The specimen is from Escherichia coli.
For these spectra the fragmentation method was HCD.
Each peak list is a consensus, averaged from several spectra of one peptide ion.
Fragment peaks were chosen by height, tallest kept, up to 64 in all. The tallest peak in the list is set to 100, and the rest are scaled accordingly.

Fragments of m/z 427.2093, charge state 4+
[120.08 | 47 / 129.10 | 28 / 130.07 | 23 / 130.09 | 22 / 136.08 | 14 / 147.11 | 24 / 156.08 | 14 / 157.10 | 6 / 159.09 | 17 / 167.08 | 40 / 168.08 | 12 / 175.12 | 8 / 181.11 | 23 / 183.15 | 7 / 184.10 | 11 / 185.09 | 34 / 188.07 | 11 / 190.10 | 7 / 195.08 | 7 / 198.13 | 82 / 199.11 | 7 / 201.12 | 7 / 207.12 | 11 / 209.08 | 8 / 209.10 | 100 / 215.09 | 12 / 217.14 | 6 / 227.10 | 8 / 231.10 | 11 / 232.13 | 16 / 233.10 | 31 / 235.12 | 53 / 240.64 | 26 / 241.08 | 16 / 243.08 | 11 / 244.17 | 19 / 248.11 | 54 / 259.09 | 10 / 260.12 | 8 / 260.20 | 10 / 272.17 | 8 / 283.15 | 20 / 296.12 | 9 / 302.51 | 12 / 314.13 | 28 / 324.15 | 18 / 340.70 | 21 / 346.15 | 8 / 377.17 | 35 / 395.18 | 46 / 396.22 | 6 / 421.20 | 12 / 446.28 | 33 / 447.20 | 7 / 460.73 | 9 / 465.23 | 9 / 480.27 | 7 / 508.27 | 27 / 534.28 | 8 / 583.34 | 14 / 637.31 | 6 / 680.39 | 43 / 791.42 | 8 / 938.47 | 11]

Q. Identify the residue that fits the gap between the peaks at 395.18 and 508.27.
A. Spacing 113.09 -> leucine or isoleucine (L/I), residue mass 113.08.

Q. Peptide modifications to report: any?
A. No modification to report.

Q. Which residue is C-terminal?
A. Residue: lysine (K).

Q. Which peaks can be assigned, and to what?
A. 147.11 -> y1; 260.20 -> y2; 446.28 -> y3; 583.34 -> y4; 680.39 -> y5; 340.70 -> y5 2+; 938.47 -> y7; 209.10 -> b2; 395.18 -> b3; 508.27 -> b4; 637.31 -> b5; 129.10 -> y1-H2O; 130.09 -> y1-NH3; 791.42 -> y6-H2O; 396.22 -> y6-H2O 2+; 460.73 -> y7-H2O 2+; 377.17 -> b3-H2O; 181.11 -> a2; 480.27 -> a4; 421.20 -> int(PHW); 534.28 -> int(PHWL); 159.09 -> immonium W

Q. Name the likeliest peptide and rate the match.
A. HAWLEMEEPHWLK 99%

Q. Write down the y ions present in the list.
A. y1, y2, y3, y4, y5 and y7.

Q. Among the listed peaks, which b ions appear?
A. b2, b3, b4 and b5.

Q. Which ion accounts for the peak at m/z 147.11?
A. Assignment for m/z 147.11: y1, i.e. the last residue (K), charge 1+.